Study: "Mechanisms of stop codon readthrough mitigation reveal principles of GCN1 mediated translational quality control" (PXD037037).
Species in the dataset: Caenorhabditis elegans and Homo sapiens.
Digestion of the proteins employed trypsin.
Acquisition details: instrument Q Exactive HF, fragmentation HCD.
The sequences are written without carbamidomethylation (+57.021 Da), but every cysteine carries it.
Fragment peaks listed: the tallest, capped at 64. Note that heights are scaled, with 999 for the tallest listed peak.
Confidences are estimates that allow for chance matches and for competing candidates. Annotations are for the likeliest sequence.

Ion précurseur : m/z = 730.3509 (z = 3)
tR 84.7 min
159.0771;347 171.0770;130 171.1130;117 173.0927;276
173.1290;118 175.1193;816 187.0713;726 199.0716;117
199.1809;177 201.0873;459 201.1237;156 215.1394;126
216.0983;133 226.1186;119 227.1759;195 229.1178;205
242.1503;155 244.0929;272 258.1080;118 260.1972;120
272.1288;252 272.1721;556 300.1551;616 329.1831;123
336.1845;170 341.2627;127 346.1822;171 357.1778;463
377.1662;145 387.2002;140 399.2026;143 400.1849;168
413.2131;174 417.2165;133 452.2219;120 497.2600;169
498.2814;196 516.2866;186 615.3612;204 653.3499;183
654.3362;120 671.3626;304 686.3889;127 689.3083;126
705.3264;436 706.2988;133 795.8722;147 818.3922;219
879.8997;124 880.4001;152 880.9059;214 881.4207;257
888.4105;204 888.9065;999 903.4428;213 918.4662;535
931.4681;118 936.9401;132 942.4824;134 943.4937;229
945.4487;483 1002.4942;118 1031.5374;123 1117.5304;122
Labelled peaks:
m/z 175.12: y1
m/z 387.20: y3
m/z 671.36: y5
m/z 336.18: y5^2
m/z 689.31: y10^2
m/z 795.87: y12^2
m/z 888.91: y14^2
m/z 945.45: y15^2
m/z 187.07: b2
m/z 300.16: b3
m/z 653.35: y5-H2O
m/z 654.34: y5-NH3
m/z 879.90: y14-H2O^2
m/z 880.40: y14-NH3^2
m/z 936.94: y15-NH3^2
m/z 159.08: a2
m/z 400.18: int. GENV
m/z 880.91: y14-NH3^2 iso1
Peptide candidates:
* GEIIGENVQFH[Oxidation]YDQRPDR (unlikely)
Precursor neutral mass: 2188.031 Da